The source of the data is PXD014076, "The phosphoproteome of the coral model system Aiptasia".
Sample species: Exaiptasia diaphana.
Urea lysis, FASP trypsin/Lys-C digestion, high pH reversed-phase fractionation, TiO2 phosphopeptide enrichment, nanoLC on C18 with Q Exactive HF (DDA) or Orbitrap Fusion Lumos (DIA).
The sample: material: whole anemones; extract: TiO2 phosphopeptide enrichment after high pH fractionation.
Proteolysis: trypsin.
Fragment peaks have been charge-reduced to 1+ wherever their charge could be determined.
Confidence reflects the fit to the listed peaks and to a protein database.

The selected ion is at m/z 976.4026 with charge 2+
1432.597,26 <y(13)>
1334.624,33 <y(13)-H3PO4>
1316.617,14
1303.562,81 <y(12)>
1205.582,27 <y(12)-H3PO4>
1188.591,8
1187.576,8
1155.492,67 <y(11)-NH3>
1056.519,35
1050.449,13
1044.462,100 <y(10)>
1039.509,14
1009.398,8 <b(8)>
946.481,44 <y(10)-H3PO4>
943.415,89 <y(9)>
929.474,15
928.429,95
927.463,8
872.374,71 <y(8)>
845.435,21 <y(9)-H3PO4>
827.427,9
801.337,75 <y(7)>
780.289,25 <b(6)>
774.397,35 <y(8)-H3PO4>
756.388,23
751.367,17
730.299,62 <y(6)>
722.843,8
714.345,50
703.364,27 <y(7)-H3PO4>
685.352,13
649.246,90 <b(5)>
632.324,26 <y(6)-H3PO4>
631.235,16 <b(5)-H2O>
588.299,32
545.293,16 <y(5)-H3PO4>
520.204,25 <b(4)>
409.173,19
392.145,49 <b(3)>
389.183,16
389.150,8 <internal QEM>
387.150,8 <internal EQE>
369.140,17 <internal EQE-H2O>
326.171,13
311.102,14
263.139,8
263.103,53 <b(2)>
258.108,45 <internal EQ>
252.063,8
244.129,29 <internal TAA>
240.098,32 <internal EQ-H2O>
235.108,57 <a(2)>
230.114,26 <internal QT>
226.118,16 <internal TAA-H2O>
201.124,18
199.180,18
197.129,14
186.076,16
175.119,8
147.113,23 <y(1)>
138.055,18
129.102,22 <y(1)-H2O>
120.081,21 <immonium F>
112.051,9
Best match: DFEQEMQTAAASSS[Phospho]LEK
Certainty: likely, 75%
Could also be: DFEQEMQTAAASS[Phospho]SLEK [long shot, 20%]
The doubt is over which residue is modified.
Precursor neutral mass: 1950.791 Da